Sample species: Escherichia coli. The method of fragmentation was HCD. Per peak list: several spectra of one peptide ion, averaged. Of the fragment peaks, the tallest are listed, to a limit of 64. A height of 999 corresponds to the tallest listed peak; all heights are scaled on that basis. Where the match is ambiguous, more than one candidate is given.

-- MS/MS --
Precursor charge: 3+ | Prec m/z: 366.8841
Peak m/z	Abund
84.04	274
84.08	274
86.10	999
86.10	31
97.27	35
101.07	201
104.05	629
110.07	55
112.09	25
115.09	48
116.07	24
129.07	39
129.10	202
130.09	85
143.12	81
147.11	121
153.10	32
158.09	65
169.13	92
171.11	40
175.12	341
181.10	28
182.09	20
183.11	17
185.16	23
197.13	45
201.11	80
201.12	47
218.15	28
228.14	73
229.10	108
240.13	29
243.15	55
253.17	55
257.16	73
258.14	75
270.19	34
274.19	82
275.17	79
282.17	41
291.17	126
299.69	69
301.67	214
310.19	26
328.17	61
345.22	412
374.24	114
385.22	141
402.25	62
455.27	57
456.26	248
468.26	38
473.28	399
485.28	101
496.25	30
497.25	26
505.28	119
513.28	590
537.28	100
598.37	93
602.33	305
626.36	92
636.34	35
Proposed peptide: IRDQIQAVR
P(correct): 99%
Matched intensity: 54%
Cleavages seen: 7 of 8
From protein: UvrABC system protein C (uvrC, P0A8G0)
Protein positions: 229-237
Organism: Escherichia coli
Fragment matches:
175.12,y1
274.19,y2
345.22,y3
473.28,y4
270.19,b2
385.22,b3
513.28,b4
626.36,b5
158.09,y1-NH3
257.16,y2-NH3
455.27,y4-H2O
456.26,y4-NH3
253.17,b2-NH3
496.25,b4-NH3
485.28,a4
598.37,a5
143.12,internal AV-CO
171.11,internal AV
84.04,imm(Q-NH3)
86.10,imm(L/I)
101.07,imm(Q)
112.09,imm(R-NH3)